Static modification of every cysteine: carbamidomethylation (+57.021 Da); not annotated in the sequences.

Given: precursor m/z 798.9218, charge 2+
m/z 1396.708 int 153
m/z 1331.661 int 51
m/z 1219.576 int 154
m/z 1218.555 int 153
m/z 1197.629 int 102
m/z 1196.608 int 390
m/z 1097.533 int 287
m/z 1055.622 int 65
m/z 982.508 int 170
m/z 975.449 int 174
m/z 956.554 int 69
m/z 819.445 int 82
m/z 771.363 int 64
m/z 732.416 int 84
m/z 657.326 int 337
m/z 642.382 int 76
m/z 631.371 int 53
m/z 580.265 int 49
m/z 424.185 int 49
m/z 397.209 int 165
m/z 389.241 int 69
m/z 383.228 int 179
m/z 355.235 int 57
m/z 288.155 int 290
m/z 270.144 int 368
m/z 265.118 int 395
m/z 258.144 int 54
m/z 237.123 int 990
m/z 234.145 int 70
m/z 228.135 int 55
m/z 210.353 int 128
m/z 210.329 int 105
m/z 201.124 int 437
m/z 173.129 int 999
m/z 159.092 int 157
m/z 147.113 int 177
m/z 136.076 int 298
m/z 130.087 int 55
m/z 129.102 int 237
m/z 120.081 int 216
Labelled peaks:
y1 147.113
y3 389.241
y5 631.371
y6 732.416
y7 819.445
y8 982.508
y9 1097.533
y10 1196.608
y12 1396.708
b2 201.124
b3 288.155
y1-H2O 129.102
y1-NH3 130.087
y2-H2O 258.144
b3-H2O 270.144
b4-H2O 383.228
a2 173.129
imm. Y 136.076
Sequence: SISIVDYSTLELEK
P(correct): 99%
Molecular formula: C71H117N15O26
Error: -0.2 ppm
Intensity explained: 54%
Backbone bonds with an ion: 10 of 13
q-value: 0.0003
Protein: Dehydrogenase (CD630_32510, Q17ZZ6)
Protein positions: 12-25
Precursor neutral mass: 1595.829 Da
Stretches of unproven order: S1-I2, L10-E11, L12-E13

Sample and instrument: The analysed material came from Clostridioides difficile 630. Sample conditions: strain: 630; material: spores; extract: total spore proteins, urea 8 M. Digestion of the proteins employed trypsin. Instrument: Q Exactive HF; fragmentation: HCD.